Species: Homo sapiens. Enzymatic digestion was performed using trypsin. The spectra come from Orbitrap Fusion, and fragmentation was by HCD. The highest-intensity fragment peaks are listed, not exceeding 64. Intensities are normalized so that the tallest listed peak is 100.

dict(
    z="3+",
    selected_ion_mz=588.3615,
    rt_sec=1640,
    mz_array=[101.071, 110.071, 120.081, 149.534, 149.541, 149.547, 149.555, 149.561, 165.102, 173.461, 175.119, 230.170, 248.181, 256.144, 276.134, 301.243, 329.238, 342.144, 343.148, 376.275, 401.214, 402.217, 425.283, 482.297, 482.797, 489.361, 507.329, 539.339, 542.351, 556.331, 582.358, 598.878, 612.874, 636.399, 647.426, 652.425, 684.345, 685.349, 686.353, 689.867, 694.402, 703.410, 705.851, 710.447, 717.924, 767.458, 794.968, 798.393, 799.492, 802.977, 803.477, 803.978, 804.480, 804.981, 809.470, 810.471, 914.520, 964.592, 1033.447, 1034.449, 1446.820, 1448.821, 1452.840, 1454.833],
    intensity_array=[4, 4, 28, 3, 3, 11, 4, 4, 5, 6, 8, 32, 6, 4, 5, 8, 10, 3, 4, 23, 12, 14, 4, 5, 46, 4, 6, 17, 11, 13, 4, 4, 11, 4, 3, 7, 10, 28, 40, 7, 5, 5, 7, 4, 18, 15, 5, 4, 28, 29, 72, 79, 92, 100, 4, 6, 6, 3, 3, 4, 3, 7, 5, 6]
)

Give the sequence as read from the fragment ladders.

The neutral mass of the precursor (m/z 588.3615, 3+) is 1762.063 Da.

y ladder, starting at 19.018 for water plus a proton, read from the C-terminus:
y1 376.275: +357.257 = K(+229.16)
y2 539.339: +163.064 = Y
y3 652.425: +113.086 = L/I
y4 799.492: +147.067 = F
y5 914.520: +115.028 = D
Subtract the last y ion from the whole peptide (MH+): 848.55 = residues left unassigned

b ladder (N-terminus first), start = proton (1.007):
b1 329.238: +328.231 = V with the terminal +229.16
b? 964.592: +635.354 = residues left unassigned

The complement of y 914.520 lies 520.32 from b 329.238: maybe K(+229.16) + Y; order not shown

That gives (tmt)-V[gap 520.32]DFLYK(tmt); these steps do not settle the rest. Read L as L or I.

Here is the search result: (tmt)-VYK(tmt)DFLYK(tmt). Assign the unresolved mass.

The gap of 520.32 is YK(tmt), calculated 520.321.
The whole peptide comes to 1762.064 Da, against 1762.063 measured.

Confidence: 99%
Ion assignments:
- immonium F, 120.08
- whole tag, 230.17
- a1, 301.24
- b1, 329.24
- y1, 376.28
- b3^2+, 425.28
- b4^2+, 482.80
- y2, 539.34
- b5^2+, 556.33
- parent-18^3+, 582.36
- b6^2+, 612.87
- y3, 652.43
- b7^2+, 694.40
- y7^2+, 717.92
- y4, 799.49
- y5, 914.52
- b4, 964.59